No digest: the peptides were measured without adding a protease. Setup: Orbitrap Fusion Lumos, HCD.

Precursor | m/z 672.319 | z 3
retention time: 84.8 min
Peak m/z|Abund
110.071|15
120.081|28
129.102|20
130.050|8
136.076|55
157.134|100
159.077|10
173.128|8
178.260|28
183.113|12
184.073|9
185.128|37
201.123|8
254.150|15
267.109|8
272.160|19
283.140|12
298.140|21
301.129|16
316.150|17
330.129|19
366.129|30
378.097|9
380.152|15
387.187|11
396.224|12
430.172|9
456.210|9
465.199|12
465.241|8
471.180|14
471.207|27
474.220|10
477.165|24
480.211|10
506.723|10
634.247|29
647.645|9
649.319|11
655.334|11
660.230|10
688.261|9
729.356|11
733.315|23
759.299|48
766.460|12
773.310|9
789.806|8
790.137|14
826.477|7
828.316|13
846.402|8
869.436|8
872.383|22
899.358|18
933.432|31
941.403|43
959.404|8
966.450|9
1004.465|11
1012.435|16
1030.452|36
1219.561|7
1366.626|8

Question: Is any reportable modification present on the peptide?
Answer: Nope.

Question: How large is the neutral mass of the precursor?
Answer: It comes to 2013.935 Da, via (m/z − 1.00728) × 3.

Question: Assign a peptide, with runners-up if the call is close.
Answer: AISDYVFNTASLVYHEEG 99%

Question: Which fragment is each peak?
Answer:
471.180: y4
634.247: y5
733.315: y6
846.402: y7
933.432: y8
1004.465: y9
1219.561: y11
1366.626: y12
185.128: b2
272.160: b3
387.187: b4
649.319: b6
254.150: b3-H2O
157.134: a2
298.140: internal ISD-H2O
316.150: internal ISD
366.129: internal SDY
430.172: internal YHE
465.199: internal SDYV
110.071: H immonium
120.081: F immonium
136.076: Y immonium

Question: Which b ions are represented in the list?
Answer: b2, b3, b4 and b6.